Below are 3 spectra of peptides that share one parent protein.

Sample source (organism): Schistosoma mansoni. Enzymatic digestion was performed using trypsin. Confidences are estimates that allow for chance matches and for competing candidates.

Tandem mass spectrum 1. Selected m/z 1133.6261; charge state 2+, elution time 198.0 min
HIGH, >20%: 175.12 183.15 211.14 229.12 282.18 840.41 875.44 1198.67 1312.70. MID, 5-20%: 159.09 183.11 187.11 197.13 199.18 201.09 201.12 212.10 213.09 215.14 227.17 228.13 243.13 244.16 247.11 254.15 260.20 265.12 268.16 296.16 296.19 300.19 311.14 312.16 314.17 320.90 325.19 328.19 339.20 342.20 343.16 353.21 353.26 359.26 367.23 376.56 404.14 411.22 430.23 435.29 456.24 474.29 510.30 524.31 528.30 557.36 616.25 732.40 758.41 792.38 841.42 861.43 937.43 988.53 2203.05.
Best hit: LSVVELAELNPLLGSQEDVLK (99%)
Assignments:
1198.67 y11
875.44 y8
1312.70 y12
282.18 b3-H2O
201.12 b2
342.20 int(VEL)
510.30 b5-H2O
988.53 y9
474.29 y4
260.20 y2
325.19 int(LNP)
314.17 int(ELA)
359.26 y3
183.11 b2-H2O
528.30 b5
300.19 b3
296.16 int(ELA-H2O)

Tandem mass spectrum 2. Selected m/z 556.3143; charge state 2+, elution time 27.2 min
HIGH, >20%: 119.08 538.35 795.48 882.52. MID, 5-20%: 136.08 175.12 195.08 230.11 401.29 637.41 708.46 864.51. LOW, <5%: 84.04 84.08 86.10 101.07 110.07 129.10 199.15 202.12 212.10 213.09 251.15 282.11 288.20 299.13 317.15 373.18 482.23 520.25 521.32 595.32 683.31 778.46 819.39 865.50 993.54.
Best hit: TQSSAVHILR (99%)
Assignments:
882.52 y8
795.48 y7
538.35 y4
230.11 b2
637.41 y5
708.46 y6
175.12 y1
401.29 y3
864.51 y8-H2O
110.07 imm(H)
993.54 y9-NH3
288.20 y2
84.04 imm(Q-NH3)
212.10 b2-H2O
317.15 b3
101.07 imm(Q)
86.10 imm(L/I)
213.09 b2-NH3
202.12 a2
299.13 b3-H2O
521.32 y4-NH3
251.15 int(HI)
778.46 y7-NH3

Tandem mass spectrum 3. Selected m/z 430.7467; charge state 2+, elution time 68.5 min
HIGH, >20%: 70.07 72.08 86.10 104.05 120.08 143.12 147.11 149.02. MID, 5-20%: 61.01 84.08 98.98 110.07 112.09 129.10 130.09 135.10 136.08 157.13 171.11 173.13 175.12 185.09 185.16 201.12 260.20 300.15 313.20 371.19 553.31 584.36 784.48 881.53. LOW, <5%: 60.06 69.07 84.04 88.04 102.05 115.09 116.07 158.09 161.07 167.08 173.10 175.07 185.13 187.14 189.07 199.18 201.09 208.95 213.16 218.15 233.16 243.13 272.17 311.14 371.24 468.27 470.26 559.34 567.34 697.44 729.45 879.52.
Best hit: MGIEAVIK (99%)
Assignments:
86.10 imm(L/I)
72.08 imm(V)
104.05 imm(M)
147.11 y1
129.10 y1-H2O
84.08 imm(K-NH3)
130.09 y1-NH3
371.19 int(GIEA)
260.20 y2
300.15 int(GIE)
84.04 imm(E-H2O)
102.05 imm(E)
161.07 a2
729.45 y7
189.07 b2
559.34 y5

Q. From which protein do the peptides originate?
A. Arginase (Q6WVP6).

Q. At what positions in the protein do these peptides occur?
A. MGIEAVIK (236-243), LSVVELAELNPLLGSQEDVLK (300-320), TQSSAVHILR (321-330).

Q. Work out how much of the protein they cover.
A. 39 of 364 amino acid residues (11%).